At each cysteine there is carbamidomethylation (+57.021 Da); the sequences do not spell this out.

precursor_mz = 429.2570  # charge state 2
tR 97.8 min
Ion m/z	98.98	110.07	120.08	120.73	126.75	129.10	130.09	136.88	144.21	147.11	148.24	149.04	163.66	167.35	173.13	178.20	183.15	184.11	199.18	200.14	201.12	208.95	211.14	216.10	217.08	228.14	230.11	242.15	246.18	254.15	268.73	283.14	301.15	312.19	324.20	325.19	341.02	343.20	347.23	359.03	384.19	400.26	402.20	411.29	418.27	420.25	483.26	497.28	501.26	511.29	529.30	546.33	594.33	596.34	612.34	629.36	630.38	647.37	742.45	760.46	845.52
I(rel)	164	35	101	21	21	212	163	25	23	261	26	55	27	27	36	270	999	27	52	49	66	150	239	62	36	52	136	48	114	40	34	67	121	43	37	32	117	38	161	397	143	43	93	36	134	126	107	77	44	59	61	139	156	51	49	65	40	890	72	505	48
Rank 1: PLTQATVK
Probability: 0.99
Modified residues: none; Error: -2.8 ppm; Matched intensity: 67%; Bonds covered: 7 of 7; Protein match: Dolichyl-diphosphooligosaccharide--protein glycosyltransferase subunit 2 (RPN2, P04844); Protein positions: 299-306; Order not shown by the fragments: none
Fragment ions: 129.10 (y1-18); 130.09 (y1-17); 147.11 (y1); 183.15 (a2); 201.12 (y4-17^2); 211.14 (b2); 230.11 (internal TQ); 246.18 (y2); 283.14 (internal TQA-18); 301.15 (internal TQA); 312.19 (b3); 324.20 (y6^2); 347.23 (y3); 400.26 (y4-18); 402.20 (internal TQAT); 418.27 (y4); 420.25 (p-18^2); 511.29 (b5); 529.30 (y5-17); 546.33 (y5); 594.33 (b6-18); 612.34 (b6); 629.36 (y6-18); 647.37 (y6); 742.45 (y7-18); 760.46 (y7)

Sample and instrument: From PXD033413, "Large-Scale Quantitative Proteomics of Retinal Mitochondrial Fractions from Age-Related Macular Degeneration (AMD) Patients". Biological source: Homo sapiens. The sample: material: retinal pigment epithelium, organelle-enriched fraction; clinical group: early AMD (Minnesota Grading System stage 2). Digestion of the proteins employed trypsin. The mass spectrometer was Orbitrap Fusion Lumos.